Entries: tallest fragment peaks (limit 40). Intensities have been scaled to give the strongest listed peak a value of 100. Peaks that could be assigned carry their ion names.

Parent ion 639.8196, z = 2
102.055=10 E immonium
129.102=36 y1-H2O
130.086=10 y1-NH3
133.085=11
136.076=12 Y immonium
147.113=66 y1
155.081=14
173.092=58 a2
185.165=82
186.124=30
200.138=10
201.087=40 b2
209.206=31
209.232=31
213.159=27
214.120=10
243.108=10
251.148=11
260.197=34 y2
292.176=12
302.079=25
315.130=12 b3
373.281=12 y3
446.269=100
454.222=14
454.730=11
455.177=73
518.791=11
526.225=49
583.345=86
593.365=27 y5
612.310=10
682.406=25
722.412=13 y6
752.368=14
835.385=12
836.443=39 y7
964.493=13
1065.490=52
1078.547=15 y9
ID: AENQNEGYILK
P(correct): 99%
Could also be: none found
Modifications: none
Formula: C55H87N15O20
Error: -0.4 ppm
Bonds covered: 8 of 10
Protein: Small ribosomal subunit biogenesis GTPase RsgA (rsgA, A0A3Q8CYD8)

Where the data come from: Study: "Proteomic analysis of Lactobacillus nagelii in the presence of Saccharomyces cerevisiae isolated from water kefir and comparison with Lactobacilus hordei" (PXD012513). Cleavage enzyme: trypsin. Instrument: Q Exactive HF (fragmentation by HCD).